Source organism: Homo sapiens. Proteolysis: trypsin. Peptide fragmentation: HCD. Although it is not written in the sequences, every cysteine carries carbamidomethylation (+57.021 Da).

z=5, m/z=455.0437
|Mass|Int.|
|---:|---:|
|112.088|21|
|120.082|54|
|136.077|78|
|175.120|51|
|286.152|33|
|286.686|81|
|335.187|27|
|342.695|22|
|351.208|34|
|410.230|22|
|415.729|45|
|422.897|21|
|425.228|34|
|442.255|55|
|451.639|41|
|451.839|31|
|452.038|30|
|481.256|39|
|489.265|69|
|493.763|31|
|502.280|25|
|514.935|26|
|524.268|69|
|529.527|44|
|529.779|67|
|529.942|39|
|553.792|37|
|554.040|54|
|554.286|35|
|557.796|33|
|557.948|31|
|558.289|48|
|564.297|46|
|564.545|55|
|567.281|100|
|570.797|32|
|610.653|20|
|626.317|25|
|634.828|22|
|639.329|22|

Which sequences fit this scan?
  RREELYRQYFEEIQRR: 0.99

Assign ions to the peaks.
imm. R-17 (112.09); imm. F (120.08); imm. Y (136.08); y1 (175.12); b4^2 (286.15); y4^2 (286.69); b7^3 (335.19); b5^2 (342.70); y5^2 (351.21); y6^2 (415.73); b3-17 (425.23); b3 (442.26); precursor-17^5 (451.64); precursor-17^5 isotope (451.84); precursor-17^5 2nd isotope (452.04); b10^3 (481.26); y7^2 (489.27); b7-17^2 (493.76); b7^2 (502.28); b11^3 (524.27); y11^3 (529.94); b8-17^2 (557.80); b12^3 (567.28); y8^2 (570.80); y13^3 (610.65); y9-17^2 (626.32); y9^2 (634.83); b9-17^2 (639.33)

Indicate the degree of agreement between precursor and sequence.
theoretical_mz=455.0406; error=+6.7 ppm.

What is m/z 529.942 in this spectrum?
m/z 529.942 is due to y11^3, that is, the last 11 residues (YRQYFEEIQRR), charge 3+.

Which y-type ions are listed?
y1, y4, y5, y6, y7, y8, y9, y11 and y13.